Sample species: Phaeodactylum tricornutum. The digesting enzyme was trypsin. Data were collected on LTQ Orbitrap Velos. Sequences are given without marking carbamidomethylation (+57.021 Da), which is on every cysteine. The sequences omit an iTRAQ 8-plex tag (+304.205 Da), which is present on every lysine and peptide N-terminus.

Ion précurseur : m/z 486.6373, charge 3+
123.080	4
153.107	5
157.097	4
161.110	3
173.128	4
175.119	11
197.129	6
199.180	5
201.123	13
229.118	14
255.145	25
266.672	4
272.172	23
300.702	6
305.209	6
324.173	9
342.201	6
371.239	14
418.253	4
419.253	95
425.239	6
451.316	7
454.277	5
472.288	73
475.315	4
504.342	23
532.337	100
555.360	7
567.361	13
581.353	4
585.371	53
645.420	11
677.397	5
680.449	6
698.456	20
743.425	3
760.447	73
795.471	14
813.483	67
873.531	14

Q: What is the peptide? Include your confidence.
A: NLIDILTVPR
Confidence: confident, 99%

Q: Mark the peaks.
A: int. TV-CO (173.128) | y1 (175.119) | int. VP (197.129) | int. TV (201.123) | int. ID (229.118) | y2-NH3 (255.145) | y2 (272.172) | int. LID (342.201) | y3 (371.239) | b1 (419.253) | y4-H2O (454.277) | y4 (472.288) | a2 (504.342) | b2 (532.337) | y5-H2O (567.361) | y5 (585.371) | b3 (645.420) | y6-H2O (680.449) | y6 (698.456) | b4-NH3 (743.425) | b4 (760.447) | y7-H2O (795.471) | y7 (813.483) | b5 (873.531)

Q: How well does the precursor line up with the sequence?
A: m/z (calc) = 486.6379; error = -1.3 ppm.

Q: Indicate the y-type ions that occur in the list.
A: y1, y2, y3, y4, y5, y6 and y7.

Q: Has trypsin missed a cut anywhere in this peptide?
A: Missed sites: 0.

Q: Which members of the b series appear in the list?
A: b1, b2, b3, b4 and b5.